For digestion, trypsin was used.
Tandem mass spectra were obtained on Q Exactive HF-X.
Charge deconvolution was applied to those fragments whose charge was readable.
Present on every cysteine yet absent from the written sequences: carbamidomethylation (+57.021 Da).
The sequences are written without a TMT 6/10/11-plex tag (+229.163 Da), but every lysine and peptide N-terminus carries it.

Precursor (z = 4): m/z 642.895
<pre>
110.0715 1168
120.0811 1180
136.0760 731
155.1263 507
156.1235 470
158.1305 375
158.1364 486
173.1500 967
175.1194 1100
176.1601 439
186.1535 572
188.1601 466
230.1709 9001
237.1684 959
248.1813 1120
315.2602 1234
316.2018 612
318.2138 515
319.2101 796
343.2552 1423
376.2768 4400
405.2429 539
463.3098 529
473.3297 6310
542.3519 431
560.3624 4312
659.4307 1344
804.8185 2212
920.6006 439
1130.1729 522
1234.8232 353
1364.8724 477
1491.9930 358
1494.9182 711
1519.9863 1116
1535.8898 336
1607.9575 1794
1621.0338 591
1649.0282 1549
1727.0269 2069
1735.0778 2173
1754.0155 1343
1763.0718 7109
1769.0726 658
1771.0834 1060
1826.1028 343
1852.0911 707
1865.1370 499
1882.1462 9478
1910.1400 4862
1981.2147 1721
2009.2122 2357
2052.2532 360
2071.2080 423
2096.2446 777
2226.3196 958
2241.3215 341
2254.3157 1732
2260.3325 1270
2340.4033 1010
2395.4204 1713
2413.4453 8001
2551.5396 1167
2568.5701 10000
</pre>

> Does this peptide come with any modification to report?
None.

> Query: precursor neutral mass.
M = (m/z − 1.00728) × 4 = 2567.551 Da.

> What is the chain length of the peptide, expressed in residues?
Residues: 14.

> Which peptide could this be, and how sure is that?
IYGKIKEENFVSPK
Conf.: 99%
Close rivals: none close

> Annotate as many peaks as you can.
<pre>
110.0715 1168 [none]
120.0811 1180 [immonium F]
136.0760 731 [immonium Y]
155.1263 507 [none]
156.1235 470 [none]
158.1305 375 [none]
158.1364 486 [none]
173.1500 967 [none]
175.1194 1100 [none]
176.1601 439 [none]
186.1535 572 [none]
188.1601 466 [none]
230.1709 9001 [intact tag]
237.1684 959 [y2^2]
248.1813 1120 [none]
315.2602 1234 [a1]
316.2018 612 [none]
318.2138 515 [none]
319.2101 796 [none]
343.2552 1423 [b1]
376.2768 4400 [y1]
405.2429 539 [none]
463.3098 529 [none]
473.3297 6310 [y2]
542.3519 431 [y3-H2O]
560.3624 4312 [y3]
659.4307 1344 [y4]
804.8185 2212 [none]
920.6006 439 [b4]
1130.1729 522 [none]
1234.8232 353 [none]
1364.8724 477 [none]
1491.9930 358 [a7]
1494.9182 711 [none]
1519.9863 1116 [b7]
1535.8898 336 [y9]
1607.9575 1794 [none]
1621.0338 591 [a8]
1649.0282 1549 [b8]
1727.0269 2069 [none]
1735.0778 2173 [a9]
1754.0155 1343 [none]
1763.0718 7109 [b9]
1769.0726 658 [none]
1771.0834 1060 [none]
1826.1028 343 [none]
1852.0911 707 [none]
1865.1370 499 [none]
1882.1462 9478 [a10]
1910.1400 4862 [b10]
1981.2147 1721 [a11]
2009.2122 2357 [b11]
2052.2532 360 [none]
2071.2080 423 [none]
2096.2446 777 [b12]
2226.3196 958 [y13]
2241.3215 341 [none]
2254.3157 1732 [none]
2260.3325 1270 [none]
2340.4033 1010 [none]
2395.4204 1713 [none]
2413.4453 8001 [none]
2551.5396 1167 [none]
2568.5701 10000 [prec]
</pre>